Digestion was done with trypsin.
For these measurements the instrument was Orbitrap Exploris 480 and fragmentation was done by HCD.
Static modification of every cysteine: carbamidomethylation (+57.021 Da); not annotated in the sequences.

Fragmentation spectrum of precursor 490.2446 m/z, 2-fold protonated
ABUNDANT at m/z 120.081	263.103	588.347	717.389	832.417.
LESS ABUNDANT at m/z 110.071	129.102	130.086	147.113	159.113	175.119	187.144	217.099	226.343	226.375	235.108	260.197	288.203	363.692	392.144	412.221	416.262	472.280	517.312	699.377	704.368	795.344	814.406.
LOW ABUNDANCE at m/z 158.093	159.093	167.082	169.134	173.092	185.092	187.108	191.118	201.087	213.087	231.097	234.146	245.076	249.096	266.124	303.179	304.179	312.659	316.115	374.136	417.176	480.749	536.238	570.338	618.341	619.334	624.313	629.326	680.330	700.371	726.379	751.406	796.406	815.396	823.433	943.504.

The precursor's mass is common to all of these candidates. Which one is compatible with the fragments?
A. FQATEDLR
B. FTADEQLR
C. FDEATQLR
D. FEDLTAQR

Selected: C, FDEATQLR. Matches among the b and y ions: 4 for A, 4 for B, 9 for C and 5 for D.

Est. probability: 99%
Interpreted peaks:
imm. F	120.081
y1-NH3	158.093
internal AT	173.092
y1	175.119
internal EA	201.087
a2	235.108
internal DE	245.076
b2	263.103
y2	288.203
internal DEA	316.115
b3-H2O	374.136
b3	392.144
y3	416.262
y4	517.312
y5-H2O	570.338
y5	588.347
y6-H2O	699.377
y6	717.389
y7-H2O	814.406
y7-NH3	815.396
y7	832.417